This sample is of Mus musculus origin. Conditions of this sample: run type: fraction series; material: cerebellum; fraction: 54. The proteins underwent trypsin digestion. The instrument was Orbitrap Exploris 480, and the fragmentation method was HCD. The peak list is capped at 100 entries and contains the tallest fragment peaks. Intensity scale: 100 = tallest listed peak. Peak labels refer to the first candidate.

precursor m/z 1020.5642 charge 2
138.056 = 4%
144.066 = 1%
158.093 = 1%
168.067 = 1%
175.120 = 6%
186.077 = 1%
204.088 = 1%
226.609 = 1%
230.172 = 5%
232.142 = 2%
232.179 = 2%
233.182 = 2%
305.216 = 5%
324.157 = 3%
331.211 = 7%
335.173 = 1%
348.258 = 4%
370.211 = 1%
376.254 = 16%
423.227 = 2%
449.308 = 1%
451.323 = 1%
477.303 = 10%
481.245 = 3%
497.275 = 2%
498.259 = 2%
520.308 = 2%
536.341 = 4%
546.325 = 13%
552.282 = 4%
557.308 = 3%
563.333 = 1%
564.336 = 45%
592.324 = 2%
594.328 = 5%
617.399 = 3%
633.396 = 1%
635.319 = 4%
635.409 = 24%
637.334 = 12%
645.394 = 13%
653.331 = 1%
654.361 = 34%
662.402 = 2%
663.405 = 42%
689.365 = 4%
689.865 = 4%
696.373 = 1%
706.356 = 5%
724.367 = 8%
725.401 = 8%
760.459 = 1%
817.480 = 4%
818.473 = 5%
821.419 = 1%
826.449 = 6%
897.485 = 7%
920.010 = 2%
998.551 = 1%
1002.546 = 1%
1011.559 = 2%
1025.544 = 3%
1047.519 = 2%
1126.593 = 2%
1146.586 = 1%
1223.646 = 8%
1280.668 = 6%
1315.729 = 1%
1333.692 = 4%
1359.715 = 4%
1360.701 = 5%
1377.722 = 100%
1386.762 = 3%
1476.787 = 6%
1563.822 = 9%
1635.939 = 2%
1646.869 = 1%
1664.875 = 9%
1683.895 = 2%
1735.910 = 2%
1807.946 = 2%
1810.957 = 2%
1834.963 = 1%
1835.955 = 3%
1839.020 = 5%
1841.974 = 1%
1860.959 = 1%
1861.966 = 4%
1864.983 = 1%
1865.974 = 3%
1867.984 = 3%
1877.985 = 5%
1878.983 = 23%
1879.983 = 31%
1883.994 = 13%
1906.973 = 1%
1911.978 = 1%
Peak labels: 175.12 (y1) | 232.14 (y2) | 331.21 (y3) | 557.31 (y5) | 654.36 (y6) | 725.40 (y7) | 826.45 (y8) | 897.49 (y9) | 1025.54 (y10) | 1126.59 (y11) | 1223.65 (y12) | 1280.67 (y13) | 1377.72 (y14) | 689.37 (y14++) | 1476.79 (y15) | 1563.82 (y16) | 1664.88 (y17) | 376.25 (b1) | 477.30 (b2) | 564.34 (b3) | 663.41 (b4) | 760.46 (b5) | 817.48 (b6) | 1315.73 (b11) | 1386.76 (b12) | 158.09 (y1-NH3) | 637.33 (y6-NH3) | 1359.72 (y14-H2O) | 1360.70 (y14-NH3) | 1646.87 (y17-H2O) | 546.33 (b3-H2O) | 645.39 (b4-H2O) | 348.26 (a1) | 449.31 (a2) | 536.34 (a3) | 635.41 (a4) | 1011.56 (p-H2O++) | 324.16 (internal-PPE) | 423.23 (internal-PPEV) | 481.25 (internal-PGPTQ) | 552.28 (internal-PGPTQA) | 305.22 (whole tag) | 689.87 (y14++ 13C)
What it could be:
  (tmtpro)-ATSVPGPTQATAPPEVGR, probability 0.99
Mods: a TMTpro tag on the N-terminus; Chemical formula: C82[13C]7H147N23[15N]2O29; Calculated mass: 2039.0972 Da; Precursor error: +8.2 ppm; Bonds covered: 16 of 17; Source protein: Protein bassoon (Bsn, O88737); Protein positions: 282-299; Neutral mass: 2039.114 Da; Residues whose order the peaks leave open: P14-E15